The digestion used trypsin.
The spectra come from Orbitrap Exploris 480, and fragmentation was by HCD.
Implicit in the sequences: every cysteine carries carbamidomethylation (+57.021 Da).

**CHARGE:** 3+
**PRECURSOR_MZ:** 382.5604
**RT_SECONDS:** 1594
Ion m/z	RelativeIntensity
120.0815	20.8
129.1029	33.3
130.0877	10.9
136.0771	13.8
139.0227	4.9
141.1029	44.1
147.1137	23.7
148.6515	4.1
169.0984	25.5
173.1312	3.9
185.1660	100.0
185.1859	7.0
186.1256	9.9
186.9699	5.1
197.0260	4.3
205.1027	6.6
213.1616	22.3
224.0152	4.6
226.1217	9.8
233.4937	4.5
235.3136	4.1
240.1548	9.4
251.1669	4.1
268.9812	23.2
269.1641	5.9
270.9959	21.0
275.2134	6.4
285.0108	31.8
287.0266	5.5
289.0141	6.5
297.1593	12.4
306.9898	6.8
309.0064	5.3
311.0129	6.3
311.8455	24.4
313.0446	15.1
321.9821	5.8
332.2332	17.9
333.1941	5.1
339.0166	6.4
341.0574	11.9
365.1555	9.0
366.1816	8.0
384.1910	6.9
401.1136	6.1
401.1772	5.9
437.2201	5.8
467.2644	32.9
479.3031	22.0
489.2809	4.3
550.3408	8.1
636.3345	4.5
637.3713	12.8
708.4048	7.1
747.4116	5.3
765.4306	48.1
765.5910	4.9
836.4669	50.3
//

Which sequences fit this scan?
VIPAGASAFGKK - 99%

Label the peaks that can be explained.
immonium F (120.0815), y1-H2O (129.1029), y1-NH3 (130.0877), int. PA-CO (141.1029), y1 (147.1137), int. PA (169.0984), a2 (185.1660), int. GK (186.1256), b2 (213.1616), int. PAG (226.1217), y4²⁺ (240.1548), y2 (275.2134), int. PAGA (297.1593), y10³⁺ (311.8455), y3 (332.2332), int. FGK (333.1941), int. PAGAS (384.1910), y10²⁺ (467.2644), y4 (479.3031), y5 (550.3408), y6 (637.3713), y7 (708.4048), y8-H2O (747.4116), y8 (765.4306), y9 (836.4669)